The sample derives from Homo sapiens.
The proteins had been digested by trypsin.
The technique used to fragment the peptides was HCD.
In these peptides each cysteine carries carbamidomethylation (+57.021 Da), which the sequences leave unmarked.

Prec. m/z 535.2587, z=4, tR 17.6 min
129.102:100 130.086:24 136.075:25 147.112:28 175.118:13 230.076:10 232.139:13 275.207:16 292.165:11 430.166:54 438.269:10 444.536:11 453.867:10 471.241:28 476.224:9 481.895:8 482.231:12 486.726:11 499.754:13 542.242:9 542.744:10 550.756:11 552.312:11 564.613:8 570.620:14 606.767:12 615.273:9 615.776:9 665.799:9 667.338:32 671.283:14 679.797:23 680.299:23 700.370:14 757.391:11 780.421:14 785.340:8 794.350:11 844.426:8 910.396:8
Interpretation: [+43.0058]-DRDEREKQEEIDNYKK (confidence 0.99)
Modified residues: carbamylation on the N-terminus
Calculated mass: 2137.0036 Da
Mass error: +1.0 ppm
Explained intensity: 70%
Taxon: Homo sapiens
Observed mass: 2137.006 Da
Residues the ladder does not order: D1-D3, E4-K7
Labelled peaks: 129.102 is y1-H2O | 130.086 is y1-NH3 | 136.075 is immonium Y | 147.112 is y1 | 230.076 is int. DN | 275.207 is y2 | 292.165 is int. YK | 430.166 is b3 | 438.269 is y3 | 486.726 is b7^2 | 542.242 is b8-NH3^2 | 542.744 is b8-NH3^2 13C | 550.756 is b8^2 | 552.312 is y4 | 606.767 is b9-NH3^2 | 615.273 is b9^2 | 615.776 is b9^2 13C | 667.338 is y5 | 671.283 is b10-NH3^2 | 679.797 is b10^2 | 680.299 is b10^2 13C | 780.421 is y6 | 785.340 is b12-NH3^2